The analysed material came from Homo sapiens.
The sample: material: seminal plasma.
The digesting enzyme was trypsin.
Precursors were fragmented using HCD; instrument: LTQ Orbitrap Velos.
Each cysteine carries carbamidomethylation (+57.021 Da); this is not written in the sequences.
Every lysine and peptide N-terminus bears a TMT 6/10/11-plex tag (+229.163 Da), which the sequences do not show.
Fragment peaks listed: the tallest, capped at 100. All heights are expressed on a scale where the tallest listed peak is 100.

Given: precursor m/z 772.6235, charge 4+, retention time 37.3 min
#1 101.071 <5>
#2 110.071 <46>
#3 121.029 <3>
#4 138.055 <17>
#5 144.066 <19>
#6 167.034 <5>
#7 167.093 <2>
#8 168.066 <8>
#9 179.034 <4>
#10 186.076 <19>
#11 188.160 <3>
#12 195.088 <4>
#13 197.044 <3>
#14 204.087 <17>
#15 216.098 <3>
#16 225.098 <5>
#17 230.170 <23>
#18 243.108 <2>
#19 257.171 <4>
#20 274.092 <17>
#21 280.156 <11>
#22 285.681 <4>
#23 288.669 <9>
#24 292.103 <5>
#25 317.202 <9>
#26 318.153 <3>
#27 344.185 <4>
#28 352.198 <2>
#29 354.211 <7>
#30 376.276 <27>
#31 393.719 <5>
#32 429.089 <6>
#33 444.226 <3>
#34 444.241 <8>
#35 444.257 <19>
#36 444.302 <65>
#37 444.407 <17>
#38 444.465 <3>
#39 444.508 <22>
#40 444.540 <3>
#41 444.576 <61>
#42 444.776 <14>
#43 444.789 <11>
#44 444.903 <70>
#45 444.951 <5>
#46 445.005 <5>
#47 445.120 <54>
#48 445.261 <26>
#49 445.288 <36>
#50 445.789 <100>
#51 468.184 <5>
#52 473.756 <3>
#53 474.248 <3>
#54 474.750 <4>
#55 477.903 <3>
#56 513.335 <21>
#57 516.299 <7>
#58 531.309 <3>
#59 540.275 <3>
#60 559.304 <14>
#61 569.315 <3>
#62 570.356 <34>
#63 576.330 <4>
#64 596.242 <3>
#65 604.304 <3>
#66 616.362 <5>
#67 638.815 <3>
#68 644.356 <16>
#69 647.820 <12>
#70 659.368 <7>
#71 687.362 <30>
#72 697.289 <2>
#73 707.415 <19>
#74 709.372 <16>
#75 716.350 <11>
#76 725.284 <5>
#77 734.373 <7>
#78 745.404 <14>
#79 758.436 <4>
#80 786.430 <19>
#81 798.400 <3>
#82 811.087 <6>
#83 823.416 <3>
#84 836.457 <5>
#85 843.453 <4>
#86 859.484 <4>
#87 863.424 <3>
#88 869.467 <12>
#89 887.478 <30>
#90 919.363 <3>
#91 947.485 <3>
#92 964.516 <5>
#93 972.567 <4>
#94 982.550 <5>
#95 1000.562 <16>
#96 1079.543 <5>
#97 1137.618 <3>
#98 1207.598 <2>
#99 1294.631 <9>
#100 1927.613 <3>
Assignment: SQNQVTIHSQDQEHGHK + O-linked sugar of composition HexNAc1Hex1NeuAc1 (+656.228 Da) (site open), 0.90
Explained peaks:
| m/z | ion |
|---|---|
| 101.071 | imm(Q) |
| 110.071 | imm(H) |
| 138.055 | oxonium HexNAc fragment |
| 144.066 | oxonium HexNAc fragment |
| 167.093 | internal HG-CO |
| 168.066 | oxonium HexNAc-2H2O |
| 186.076 | oxonium HexNAc-H2O |
| 195.088 | internal HG |
| 204.087 | oxonium HexNAc |
| 216.098 | internal SQ |
| 225.098 | internal HS |
| 230.170 | intact tag |
| 243.108 | internal QN |
| 257.171 | y2^2 |
| 274.092 | oxonium NeuAc-H2O |
| 285.681 | y3^2 |
| 292.103 | oxonium NeuAc |
| 317.202 | b1 |
| 352.198 | internal TIH |
| 354.211 | y4^2 |
| 376.276 | y1 |
| 445.261 | b2 |
| 468.184 | internal HSQD |
| 473.756 | y6-H2O^2 |
| 474.248 | y6-NH3^2 |
| 474.750 | y6-NH3^2 13C |
| 477.903 | y10^3 |
| 513.335 | y2 |
| 531.309 | a3 |
| 540.275 | y7^2 |
| 559.304 | b3 |
| 569.315 | b8^2 |
| 570.356 | y3 |
| 604.304 | y8^2 |
| 638.815 | y9-H2O^2 |
| 647.820 | y9^2 |
| 659.368 | a4 |
| 687.362 | b4 |
| 707.415 | y4 |
| 716.350 | y10^2 |
| 734.373 | b11^2 |
| 758.436 | a5 |
| 786.430 | b5 |
| 798.400 | b12^2 |
| 811.087 | Y0^3 |
| 823.416 | y12^2 |
| 836.457 | y5 |
| 859.484 | a6 |
| 869.467 | b6-H2O |
| 887.478 | b6 |
| 947.485 | y6-NH3 |
| 964.516 | y6 |
| 972.567 | a7 |
| 982.550 | b7-H2O |
| 1000.562 | b7 |
| 1079.543 | y7 |
| 1137.618 | b8 |
| 1207.598 | y8 |
| 1294.631 | y9 |